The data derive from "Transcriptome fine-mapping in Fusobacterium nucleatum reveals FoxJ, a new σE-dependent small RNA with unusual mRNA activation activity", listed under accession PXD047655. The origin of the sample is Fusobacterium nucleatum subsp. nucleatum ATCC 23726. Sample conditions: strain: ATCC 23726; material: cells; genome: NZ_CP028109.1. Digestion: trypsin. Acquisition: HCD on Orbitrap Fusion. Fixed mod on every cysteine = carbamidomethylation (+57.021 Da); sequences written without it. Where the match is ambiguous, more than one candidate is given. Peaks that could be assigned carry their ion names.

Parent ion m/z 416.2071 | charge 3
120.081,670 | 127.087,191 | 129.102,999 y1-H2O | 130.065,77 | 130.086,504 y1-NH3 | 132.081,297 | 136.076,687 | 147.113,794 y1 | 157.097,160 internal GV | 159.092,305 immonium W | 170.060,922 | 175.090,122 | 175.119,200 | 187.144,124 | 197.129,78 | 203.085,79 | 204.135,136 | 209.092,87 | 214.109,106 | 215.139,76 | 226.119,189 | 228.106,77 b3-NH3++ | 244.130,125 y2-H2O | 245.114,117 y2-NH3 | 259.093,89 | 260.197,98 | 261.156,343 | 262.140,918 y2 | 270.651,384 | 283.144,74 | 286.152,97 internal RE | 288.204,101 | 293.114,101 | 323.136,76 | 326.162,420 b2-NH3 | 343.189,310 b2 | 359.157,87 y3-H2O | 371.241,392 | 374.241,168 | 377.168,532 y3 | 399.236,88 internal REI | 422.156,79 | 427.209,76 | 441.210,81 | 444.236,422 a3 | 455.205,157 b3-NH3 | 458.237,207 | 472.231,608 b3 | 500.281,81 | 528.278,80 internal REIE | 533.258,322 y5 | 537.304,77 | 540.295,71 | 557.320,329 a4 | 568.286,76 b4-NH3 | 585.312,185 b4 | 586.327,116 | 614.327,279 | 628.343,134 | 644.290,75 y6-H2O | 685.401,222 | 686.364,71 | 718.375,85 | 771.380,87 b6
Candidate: WREIEGVDDK, confident
Mods: none
Chemical formula: C54H83N15O19
Theoretical neutral mass: 1245.5990 Da
Matched intensity: 51%
Backbone bonds with an ion: 8 of 9
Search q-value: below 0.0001
Protein match: Outer membrane protein, OMP85 family (HMPREF0397_1768, D5REY3)
Species: Fusobacterium nucleatum
Precursor neutral mass: 1245.599 Da
Order not fixed by the main ion series: W1-R2